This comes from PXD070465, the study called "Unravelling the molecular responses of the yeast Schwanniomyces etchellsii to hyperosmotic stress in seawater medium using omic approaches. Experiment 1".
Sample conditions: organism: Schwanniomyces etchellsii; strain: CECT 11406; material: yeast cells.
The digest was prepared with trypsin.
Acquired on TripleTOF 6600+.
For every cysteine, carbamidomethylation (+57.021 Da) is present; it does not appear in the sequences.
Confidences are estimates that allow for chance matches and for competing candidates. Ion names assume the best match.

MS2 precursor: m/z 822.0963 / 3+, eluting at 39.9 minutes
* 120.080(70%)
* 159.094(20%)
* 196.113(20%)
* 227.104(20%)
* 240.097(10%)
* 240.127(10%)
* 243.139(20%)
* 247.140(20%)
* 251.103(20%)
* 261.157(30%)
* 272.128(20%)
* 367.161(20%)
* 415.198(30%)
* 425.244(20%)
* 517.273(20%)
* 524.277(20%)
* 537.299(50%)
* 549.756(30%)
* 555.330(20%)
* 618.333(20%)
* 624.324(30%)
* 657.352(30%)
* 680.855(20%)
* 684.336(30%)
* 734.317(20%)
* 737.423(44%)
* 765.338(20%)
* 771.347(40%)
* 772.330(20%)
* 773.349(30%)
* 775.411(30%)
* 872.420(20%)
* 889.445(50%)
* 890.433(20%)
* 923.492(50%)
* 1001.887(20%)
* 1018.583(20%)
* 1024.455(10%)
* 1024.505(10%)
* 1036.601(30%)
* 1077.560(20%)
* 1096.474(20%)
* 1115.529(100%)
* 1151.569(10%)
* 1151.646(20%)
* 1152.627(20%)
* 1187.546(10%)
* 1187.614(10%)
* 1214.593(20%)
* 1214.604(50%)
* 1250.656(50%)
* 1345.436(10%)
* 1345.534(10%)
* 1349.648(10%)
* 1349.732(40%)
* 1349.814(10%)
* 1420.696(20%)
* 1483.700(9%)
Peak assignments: 261.157: y(2) | 537.299: y(4) | 624.324: y(5) | 737.423: y(6) | 923.492: y(7) | 1036.601: y(8) | 1250.656: y(10) | 1349.732: y(11) | 775.411: b(7) | 889.445: b(8) | 1115.529: b(10) | 1214.604: b(11) | 657.352: b(12)++ | 1018.583: y(8)-H2O | 425.244: b(4)-NH3 | 872.420: b(8)-NH3 | 549.756: b(10)-NH3++ | 227.104: internal PE | 251.103: internal SY | 415.198: internal DLW | 120.080: F immonium | 159.094: W immonium
Likeliest peptide: KIEAFDANPEVVDLWLSYINK 0.99
Modified residues: none
Elemental formula: C115H174N26O34
Calculated mass: 2463.2686 Da
Explained intensity: 57%
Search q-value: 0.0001
Residues whose order the peaks leave open: K1-A7, P9-E10, Y18-I19, N20-K21